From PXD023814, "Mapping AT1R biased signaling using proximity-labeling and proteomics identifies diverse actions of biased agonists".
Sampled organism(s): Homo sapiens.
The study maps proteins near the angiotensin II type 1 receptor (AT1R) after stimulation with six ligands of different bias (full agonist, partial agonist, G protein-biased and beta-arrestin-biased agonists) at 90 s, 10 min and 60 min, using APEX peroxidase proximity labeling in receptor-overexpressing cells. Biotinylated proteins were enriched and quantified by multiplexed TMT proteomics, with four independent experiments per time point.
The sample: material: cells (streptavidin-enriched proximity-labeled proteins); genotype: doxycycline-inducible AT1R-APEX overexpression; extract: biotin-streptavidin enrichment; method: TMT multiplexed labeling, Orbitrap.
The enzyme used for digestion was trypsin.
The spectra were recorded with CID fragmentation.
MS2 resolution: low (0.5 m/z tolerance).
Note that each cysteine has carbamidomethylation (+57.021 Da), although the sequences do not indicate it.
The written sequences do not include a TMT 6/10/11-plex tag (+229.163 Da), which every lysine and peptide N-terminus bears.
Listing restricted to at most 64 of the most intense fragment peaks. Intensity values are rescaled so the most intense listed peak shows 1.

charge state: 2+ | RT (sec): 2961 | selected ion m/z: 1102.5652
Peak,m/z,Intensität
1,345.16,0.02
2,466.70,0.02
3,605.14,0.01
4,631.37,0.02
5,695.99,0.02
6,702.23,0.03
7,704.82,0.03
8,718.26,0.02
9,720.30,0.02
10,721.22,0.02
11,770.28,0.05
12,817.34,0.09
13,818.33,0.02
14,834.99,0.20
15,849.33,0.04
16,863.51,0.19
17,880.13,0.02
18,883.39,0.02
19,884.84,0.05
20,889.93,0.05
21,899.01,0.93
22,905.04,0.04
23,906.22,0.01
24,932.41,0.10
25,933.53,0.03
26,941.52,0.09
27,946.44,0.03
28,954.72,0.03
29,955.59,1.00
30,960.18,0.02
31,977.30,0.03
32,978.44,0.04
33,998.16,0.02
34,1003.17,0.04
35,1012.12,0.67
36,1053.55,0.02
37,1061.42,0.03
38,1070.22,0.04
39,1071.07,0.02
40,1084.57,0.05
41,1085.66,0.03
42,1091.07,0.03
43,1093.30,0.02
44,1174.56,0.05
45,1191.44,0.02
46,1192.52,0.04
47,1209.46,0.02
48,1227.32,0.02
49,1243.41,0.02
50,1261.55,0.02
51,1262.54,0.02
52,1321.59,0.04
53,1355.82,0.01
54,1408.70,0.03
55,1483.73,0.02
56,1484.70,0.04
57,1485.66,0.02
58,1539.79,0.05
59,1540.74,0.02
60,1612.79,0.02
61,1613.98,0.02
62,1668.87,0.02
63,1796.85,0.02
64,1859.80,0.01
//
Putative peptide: DKDDELSFMEGAIIY 99%
Modifications: only the fixed ones | Backbone bonds with an ion: 14 of 14 | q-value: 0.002 | Protein: Abl interactor 1 (ABI1, Q8IZP0) | Residues: 460-474 | Measured neutral mass: 2203.116 Da | Peptide ends: one end was not made by the enzyme | Order not shown by the fragments: none
Marked peaks:
- b1+, 345.16
- b2+, 702.23
- b3+, 817.34
- b4+, 932.41
- b5+, 1061.42
- b6+, 1174.56
- b7+, 1261.55
- b7++, 631.37
- b8+, 1408.70
- b8++, 704.82
- b9+, 1539.79
- b9++, 770.28
- b10+, 1668.87
- b10++, 834.99
- b11++, 863.51
- b12+, 1796.85
- b12++, 899.01
- b13++, 955.59
- b14++, 1012.12
- y13-H2O+, 1484.70
- b3+ isotope, 818.33
- b4+ isotope, 933.53
- b7+ isotope, 1262.54
- y13-H2O+ isotope, 1485.66
- b9+ isotope, 1540.74